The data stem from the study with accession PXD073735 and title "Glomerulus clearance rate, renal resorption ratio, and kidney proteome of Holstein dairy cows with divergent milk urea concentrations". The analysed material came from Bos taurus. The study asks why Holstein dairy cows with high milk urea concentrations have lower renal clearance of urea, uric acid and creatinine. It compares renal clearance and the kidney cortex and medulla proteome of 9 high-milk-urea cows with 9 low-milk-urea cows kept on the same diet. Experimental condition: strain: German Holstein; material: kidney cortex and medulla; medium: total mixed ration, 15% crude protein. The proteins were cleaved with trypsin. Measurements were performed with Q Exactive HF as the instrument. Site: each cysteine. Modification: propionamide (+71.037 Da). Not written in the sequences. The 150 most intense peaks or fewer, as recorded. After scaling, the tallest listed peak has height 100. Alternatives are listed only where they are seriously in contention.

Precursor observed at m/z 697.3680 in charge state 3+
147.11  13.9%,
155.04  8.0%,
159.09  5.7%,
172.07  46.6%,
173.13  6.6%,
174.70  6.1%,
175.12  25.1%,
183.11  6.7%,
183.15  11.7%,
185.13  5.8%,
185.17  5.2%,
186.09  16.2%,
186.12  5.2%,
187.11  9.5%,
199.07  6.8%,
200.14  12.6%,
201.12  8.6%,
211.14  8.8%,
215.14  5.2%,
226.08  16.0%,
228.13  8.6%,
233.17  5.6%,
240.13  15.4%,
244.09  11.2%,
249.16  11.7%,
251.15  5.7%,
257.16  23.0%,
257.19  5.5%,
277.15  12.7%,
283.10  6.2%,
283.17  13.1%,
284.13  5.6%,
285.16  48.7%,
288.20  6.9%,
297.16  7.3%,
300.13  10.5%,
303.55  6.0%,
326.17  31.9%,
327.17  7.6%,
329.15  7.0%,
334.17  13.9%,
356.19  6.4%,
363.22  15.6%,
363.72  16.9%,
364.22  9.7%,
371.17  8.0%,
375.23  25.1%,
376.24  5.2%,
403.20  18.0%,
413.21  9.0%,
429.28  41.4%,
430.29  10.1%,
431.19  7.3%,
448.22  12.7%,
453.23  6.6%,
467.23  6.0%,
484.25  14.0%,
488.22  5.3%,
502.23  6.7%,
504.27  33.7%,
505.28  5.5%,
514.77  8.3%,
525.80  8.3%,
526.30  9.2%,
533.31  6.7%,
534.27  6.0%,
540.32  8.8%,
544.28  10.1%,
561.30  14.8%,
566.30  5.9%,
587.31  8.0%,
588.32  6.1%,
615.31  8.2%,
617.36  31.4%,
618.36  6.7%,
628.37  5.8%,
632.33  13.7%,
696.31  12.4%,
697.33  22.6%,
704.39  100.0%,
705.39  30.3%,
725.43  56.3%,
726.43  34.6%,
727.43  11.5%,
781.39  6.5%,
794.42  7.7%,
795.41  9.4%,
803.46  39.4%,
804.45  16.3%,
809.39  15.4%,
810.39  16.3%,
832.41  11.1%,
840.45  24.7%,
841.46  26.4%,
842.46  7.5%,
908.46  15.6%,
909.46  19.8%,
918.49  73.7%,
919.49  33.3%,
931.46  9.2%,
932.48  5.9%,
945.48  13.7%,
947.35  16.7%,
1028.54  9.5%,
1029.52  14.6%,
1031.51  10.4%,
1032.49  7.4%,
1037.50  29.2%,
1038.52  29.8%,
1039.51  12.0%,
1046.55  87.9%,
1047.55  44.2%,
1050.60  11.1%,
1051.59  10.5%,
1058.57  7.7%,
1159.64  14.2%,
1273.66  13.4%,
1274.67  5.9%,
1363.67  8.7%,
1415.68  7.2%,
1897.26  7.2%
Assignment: GNIYLAGQNIQDVSLESLR - 99%
Modifications: none
Monoisotopic mass: 2089.0804 Da
Precursor error: +0.9 ppm
Matched intensity: 52%
Source protein: Iron-sulfur clusters transporter ABCB7, mitochondrial (ABCB7, E1BPL3)
Taxon: Bos taurus
Precursor neutral mass: 2089.082 Da
Peak labels: 704.39 = y6 | 1046.55 = y9 | 918.49 = y8 | 285.16 = b3 | 172.07 = b2 | 1047.55 = y9 13C | 803.46 = y7 | 504.27 = y4 | 919.49 = y8 13C | 617.36 = y5 | 705.39 = y6 13C | 375.23 = y3 | 175.12 = y1 | 257.16 = a3 | 186.09 = internal GQ | 561.30 = b5 | 1029.52 = y9-NH3 | 1159.64 = y10 | 484.25 = internal QNIQ | 632.33 = b6 | 1273.66 = y11 | 277.15 = internal IY | 448.22 = b4 | 200.14 = internal NI-CO | 249.16 = internal IY-CO | 244.09 = internal QD | 300.13 = internal GQN | 544.28 = b5-NH3 | 187.11 = internal VS | 1028.54 = y9-H2O | 931.46 = b9 | 413.21 = internal GQNI | 228.13 = internal NI | 201.12 = internal SL | 514.77 = y9-H2O++ | 615.31 = b6-NH3 | 371.17 = internal AGQN | 155.04 = b2-NH3 | 431.19 = b4-NH3 | 288.20 = y2 | 618.36 = y5 13C | 183.11 = internal SL-H2O | 533.31 = a5 | 173.13 = internal SL-CO | 356.19 = internal QNI | 1274.67 = y11 13C | 185.13 = internal LA | 376.24 = y3 13C